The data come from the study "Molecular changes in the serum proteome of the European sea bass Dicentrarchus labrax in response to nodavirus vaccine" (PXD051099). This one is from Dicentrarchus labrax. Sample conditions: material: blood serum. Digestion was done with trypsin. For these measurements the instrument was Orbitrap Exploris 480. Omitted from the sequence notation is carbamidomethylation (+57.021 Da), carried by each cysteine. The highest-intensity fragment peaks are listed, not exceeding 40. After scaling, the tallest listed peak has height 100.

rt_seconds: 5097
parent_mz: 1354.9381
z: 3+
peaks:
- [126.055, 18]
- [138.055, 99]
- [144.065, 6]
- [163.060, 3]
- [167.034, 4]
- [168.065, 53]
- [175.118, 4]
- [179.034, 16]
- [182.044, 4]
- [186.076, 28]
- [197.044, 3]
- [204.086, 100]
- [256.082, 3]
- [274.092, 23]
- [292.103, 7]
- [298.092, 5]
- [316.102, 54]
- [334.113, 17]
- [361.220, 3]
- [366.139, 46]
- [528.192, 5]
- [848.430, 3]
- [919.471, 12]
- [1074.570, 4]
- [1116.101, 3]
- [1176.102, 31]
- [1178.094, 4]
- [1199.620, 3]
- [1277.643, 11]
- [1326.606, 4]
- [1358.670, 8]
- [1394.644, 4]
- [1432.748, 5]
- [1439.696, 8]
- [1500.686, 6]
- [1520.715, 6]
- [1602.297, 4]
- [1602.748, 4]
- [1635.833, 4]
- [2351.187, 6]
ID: no confident match
Neutral mass: 4061.792 Da